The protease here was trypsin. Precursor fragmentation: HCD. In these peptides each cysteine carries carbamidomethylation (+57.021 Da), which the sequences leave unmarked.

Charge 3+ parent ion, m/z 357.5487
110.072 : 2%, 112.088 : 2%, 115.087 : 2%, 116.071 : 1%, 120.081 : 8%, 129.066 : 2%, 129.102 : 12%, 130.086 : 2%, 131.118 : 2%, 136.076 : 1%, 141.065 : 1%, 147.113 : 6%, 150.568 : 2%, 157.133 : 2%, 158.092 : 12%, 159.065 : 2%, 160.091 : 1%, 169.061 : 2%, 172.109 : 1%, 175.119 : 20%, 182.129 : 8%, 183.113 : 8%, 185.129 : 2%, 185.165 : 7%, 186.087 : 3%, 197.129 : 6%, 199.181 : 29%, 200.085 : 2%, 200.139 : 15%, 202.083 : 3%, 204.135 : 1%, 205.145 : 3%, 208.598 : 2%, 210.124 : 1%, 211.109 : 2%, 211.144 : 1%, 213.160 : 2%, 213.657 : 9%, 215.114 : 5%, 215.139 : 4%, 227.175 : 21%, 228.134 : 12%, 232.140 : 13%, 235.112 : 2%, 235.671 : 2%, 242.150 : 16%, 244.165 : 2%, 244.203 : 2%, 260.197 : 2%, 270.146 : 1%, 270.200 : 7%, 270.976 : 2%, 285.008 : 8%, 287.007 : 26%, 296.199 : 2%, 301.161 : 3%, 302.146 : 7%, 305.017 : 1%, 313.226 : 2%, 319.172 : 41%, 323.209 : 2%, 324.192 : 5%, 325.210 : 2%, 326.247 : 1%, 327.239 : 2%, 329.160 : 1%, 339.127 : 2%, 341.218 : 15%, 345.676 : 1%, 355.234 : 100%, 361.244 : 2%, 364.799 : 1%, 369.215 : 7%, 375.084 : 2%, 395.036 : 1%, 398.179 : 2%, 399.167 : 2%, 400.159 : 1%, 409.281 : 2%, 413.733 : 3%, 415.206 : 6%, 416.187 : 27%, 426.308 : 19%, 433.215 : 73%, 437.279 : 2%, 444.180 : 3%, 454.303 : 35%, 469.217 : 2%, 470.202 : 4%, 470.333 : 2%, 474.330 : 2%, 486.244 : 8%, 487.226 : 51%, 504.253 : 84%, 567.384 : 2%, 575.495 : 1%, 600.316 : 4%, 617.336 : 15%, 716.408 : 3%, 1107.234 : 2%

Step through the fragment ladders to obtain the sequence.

Precursor m/z 357.5487 at 3+ works out to 1069.624 Da neutral mass.

Start at 19.018 (water plus a proton) and follow the y series from the C-terminus:
y1 175.119: +156.101 = R
y2 232.140: +57.021 = G
y3 319.172: +87.032 = S
y4 433.215: +114.043 = N
y5 504.253: +71.038 = A
y6 617.336: +113.083 = L/I
y7 716.408: +99.072 = V
Interval from the last y ion to the full peptide (MH+): 354.22 = residues not identified by this step

Reading the b ions from the N-terminus, with a proton (1.007) as the start:
b2 227.175: +226.168 = tentatively L/I + L/I
b3 355.234: +128.059 = Q
b4 454.303: +99.069 = V
b5 567.384: +113.081 = L/I

Result: [gap 226.168]QVLANSGR, incomplete where a mass is shown. Read L as L or I.

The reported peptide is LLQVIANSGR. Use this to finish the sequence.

Gap 226.168 -> LL (226.168)
Peptide mass: 1069.624 Da (calculated).

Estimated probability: 99%
Assigned peaks: 355.234 b(3) | 504.253 y(5) | 433.215 y(4) | 487.226 y(5)-NH3 | 319.172 y(3) | 454.303 b(4) | 199.181 a(2) | 416.187 y(4)-NH3 | 227.175 b(2) | 175.119 y(1) | 426.308 a(4) | 242.150 int LQ | 341.218 int LQV | 617.336 y(6) | 200.139 int QV-CO | 232.140 y(2) | 228.134 int QV | 158.092 y(1)-NH3 | 486.244 y(5)-H2O | 302.146 y(3)-NH3 | 185.165 int VI-CO | 415.206 y(4)-H2O | 215.114 y(2)-NH3 | 186.087 int AN | 301.161 y(3)-H2O | 716.408 y(7) | 413.733 y(8)-H2O++ | 202.083 int NS | 437.279 b(4)-NH3 | 208.598 y(4)-NH3++ | 112.088 R-NH3 immonium | 327.239 a(3) | 567.384 b(5) | 157.133 int IA-CO | 185.129 int IA | 213.160 int VI | 160.091 y(3)++